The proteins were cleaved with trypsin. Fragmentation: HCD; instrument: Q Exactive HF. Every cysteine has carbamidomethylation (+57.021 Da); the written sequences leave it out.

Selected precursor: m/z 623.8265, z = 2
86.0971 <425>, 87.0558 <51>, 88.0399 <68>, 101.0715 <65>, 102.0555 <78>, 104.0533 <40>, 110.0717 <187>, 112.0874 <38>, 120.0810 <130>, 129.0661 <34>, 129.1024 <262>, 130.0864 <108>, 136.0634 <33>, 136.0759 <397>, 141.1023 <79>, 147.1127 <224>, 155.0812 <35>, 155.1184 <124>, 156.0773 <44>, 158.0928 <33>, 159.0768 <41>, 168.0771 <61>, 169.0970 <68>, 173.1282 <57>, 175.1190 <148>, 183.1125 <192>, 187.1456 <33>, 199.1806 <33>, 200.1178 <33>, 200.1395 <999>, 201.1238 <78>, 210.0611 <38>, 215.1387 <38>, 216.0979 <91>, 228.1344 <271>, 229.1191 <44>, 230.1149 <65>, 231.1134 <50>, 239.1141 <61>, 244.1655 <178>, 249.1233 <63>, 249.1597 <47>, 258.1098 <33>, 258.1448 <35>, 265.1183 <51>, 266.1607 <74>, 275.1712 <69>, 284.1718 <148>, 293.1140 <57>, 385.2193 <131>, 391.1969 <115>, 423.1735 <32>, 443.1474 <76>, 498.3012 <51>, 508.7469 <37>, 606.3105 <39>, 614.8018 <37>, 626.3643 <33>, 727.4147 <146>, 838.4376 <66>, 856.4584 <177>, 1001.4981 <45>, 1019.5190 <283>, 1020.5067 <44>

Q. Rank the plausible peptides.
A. NLYETQLTHK - firm, 99%

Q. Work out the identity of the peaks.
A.
mz,ion
147.11,y1
284.17,y2
385.22,y3
498.30,y4
626.36,y5
727.41,y6
856.46,y7
1019.52,y8
228.13,b2
391.20,b3
129.10,y1-H2O
130.09,y1-NH3
266.16,y2-H2O
838.44,y7-H2O
1001.50,y8-H2O
87.06,a1
200.14,a2
187.15,internal LT-CO
215.14,internal LT
230.11,internal TQ
239.11,internal TH
265.12,internal YE-CO
293.11,internal YE
86.10,L/I immonium
101.07,Q immonium
102.06,E immonium
110.07,H immonium
136.08,Y immonium

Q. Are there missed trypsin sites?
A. No.

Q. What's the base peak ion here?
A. At m/z 200.1395: a2, corresponding to the first 2 residues (NL), charge 1+, minus CO.